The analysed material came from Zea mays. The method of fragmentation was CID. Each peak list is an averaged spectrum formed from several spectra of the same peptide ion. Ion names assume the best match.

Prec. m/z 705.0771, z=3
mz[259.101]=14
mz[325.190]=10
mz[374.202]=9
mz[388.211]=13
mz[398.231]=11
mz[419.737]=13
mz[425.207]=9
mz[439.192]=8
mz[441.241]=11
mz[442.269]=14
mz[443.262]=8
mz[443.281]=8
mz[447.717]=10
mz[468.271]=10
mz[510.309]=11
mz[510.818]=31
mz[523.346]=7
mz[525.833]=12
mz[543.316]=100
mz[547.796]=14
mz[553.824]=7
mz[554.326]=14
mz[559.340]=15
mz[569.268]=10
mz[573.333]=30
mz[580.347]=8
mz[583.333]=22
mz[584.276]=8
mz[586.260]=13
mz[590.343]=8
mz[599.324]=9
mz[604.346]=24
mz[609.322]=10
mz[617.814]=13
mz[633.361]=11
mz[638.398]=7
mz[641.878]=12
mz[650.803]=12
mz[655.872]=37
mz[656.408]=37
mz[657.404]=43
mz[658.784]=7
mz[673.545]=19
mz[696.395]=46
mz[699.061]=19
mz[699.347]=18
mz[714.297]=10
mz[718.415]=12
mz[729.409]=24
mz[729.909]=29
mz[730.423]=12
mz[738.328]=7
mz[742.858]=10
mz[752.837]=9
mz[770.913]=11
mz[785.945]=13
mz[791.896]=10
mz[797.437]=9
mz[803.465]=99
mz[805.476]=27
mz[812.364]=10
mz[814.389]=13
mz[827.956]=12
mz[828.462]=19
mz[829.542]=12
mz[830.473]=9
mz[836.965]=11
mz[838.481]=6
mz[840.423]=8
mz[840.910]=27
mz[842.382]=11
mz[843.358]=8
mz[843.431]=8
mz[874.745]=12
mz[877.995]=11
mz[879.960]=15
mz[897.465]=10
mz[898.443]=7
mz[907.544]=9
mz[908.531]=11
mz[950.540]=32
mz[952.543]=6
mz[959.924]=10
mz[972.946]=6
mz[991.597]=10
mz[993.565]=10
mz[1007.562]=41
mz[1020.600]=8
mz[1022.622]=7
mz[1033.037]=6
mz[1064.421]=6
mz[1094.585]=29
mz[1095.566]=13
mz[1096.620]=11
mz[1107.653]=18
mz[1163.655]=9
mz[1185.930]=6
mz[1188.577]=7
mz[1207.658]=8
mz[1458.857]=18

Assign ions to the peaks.
442.27,y4
543.32,y5 +T
656.41,y6 +L
803.47,y7 +F
950.54,y8 +F
1007.56,y9 +G
1094.59,y10 +S
547.80,y10(2+)
1207.66,y11 +L
604.35,y11(2+)
830.47,y15(2+)
583.33,b5
696.40,b6 +I
510.31,b9(2+) +PIL
553.82,b10(2+) +S
1163.66,b11 +G
655.87,b12(2+) +F
729.41,b13(2+) +F
785.95,b14(2+) +L
325.19,y3-H2O
638.40,y6-H2O
388.21,b7-H2O(2+)
573.33,b11-H2O(2+)
827.96,b15-NH3(2+)
699.06,precursor-H2O(3+)
439.19,int. SGFF
468.27,int. PILSG
729.91,b13(2+) 13C
730.42,b13(2+) 13C2
828.46,b15-NH3(2+) 13C

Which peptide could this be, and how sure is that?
{"LSRPEIPILSGFFLTVPAR": "99%"}

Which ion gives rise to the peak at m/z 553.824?
The ion b10(2+) accounts for m/z 553.824: the first 10 residues (LSRPEIPILS), charge 2+.

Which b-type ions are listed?
b5, b6, b9, b10, b11, b12, b13 and b14.